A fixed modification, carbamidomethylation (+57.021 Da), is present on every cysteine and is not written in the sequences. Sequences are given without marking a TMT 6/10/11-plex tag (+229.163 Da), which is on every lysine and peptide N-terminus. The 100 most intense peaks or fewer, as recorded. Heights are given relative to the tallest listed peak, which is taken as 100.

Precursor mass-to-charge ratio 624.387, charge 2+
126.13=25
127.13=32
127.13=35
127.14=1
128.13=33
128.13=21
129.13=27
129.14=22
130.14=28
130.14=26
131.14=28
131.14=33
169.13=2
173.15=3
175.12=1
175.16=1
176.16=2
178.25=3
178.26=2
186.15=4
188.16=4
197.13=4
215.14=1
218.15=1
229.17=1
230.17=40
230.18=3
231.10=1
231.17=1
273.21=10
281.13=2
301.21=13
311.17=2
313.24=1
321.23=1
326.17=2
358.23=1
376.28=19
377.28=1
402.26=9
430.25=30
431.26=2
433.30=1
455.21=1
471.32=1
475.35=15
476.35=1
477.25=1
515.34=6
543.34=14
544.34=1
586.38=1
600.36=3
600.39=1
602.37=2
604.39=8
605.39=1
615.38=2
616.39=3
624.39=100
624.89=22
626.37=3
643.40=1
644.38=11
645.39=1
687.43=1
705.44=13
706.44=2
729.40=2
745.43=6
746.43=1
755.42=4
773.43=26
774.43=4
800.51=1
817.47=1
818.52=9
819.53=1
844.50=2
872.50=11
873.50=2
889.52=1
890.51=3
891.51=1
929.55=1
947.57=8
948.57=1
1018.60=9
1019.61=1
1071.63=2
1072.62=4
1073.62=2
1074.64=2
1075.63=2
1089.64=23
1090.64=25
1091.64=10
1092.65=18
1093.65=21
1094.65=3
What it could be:
#1 AELTEVK: very strong
Calculated mass: 1246.7538 Da | Intensity explained: 81% | Protein match: Uncharacterized protein (Dhaf_1484, B8FP11) | Taxon: Desulfitobacterium hafniense | Measured neutral mass: 1246.759 Da | Order not fixed by the main ion series: none
Marked peaks: reporter = 126.13; reporter = 127.13; reporter = 127.13; reporter = 127.14; reporter = 128.13; reporter = 128.13; reporter = 129.13; reporter = 129.14; reporter = 130.14; reporter = 130.14; reporter = 131.14; reporter = 131.14; int(LT-H2O) = 197.13; int(LT) = 215.14; intact tag = 230.17; int(TE) = 231.10; intact tag M+1 = 231.17; a1+ = 273.21; b1+ = 301.21; y1+ = 376.28; y1+ M+1 = 377.28; a2+ = 402.26; b2+ = 430.25; b2+ M+1 = 431.26; y2+ = 475.35; y2+ M+1 = 476.35; a3+ = 515.34; b3+ = 543.34; b3+ M+1 = 544.34; y3-H2O+ = 586.38; y3+ = 604.39; y3+ M+1 = 605.39; prec-H2O++ = 615.38; a4+ = 616.39; prec++ = 624.39; prec++ M+1 = 624.89; b4-H2O+ = 626.37; b4+ = 644.38; b4+ M+1 = 645.39; y4-H2O+ = 687.43; y4+ = 705.44; y4+ M+1 = 706.44; a5+ = 745.43; a5+ M+1 = 746.43; b5-H2O+ = 755.42; b5+ = 773.43; b5+ M+1 = 774.43; y5-H2O+ = 800.51; y5+ = 818.52; y5+ M+1 = 819.53; a6+ = 844.50; b6+ = 872.50; b6+ M+1 = 873.50; y6-H2O+ = 929.55; y6+ = 947.57; y6+ M+1 = 948.57

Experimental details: Derived from Desulfitobacterium hafniense DCB-2. Sample details: strain: DCB-2; material: cells; extract: OFF-Gel peptide fraction; fraction: 02. The digesting enzyme was trypsin. The fragmentation method was HCD, and the measurements were made on Orbitrap Fusion Lumos.